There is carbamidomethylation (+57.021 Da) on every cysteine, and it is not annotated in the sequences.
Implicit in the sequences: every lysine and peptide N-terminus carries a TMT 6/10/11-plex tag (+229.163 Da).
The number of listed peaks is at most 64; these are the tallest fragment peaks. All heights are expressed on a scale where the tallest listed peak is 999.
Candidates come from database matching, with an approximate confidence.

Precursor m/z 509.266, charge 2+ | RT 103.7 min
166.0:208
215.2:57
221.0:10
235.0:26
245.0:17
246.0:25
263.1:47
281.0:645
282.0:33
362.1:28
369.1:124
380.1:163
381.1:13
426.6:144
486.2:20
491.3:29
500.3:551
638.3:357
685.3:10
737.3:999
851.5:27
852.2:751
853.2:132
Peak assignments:
| m/z | ion |
|---|---|
| 166.0 | y1 |
| 281.0 | y2 |
| 380.1 | y3 |
| 491.3 | b3 |
| 638.3 | b4 |
| 737.3 | b5 |
| 263.1 | y2-H2O |
| 362.1 | y3-H2O |
| 500.3 | precursor-H2O^2 |
| 381.1 | y3 isotope |
Possible sequences:
1) GFGFVDF [98%]
PTMs: only the fixed ones; Chemical formula: C48[13C]4H69N8[15N]O12; Theoretical neutral mass: 1016.5170 Da; Intensity explained: 69%; Termini: one end was not made by the enzyme; Order taken from the database: G1-G3

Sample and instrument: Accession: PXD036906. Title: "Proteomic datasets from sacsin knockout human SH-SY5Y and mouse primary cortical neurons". Derived from Mus musculus. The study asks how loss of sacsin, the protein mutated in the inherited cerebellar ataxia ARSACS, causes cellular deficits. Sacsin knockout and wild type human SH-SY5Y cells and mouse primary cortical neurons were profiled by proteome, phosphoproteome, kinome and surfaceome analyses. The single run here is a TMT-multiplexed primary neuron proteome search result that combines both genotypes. Protease: trypsin. The technique used to fragment the peptides was CID. Fragments were measured at unit resolution, so match them within 0.5 m/z.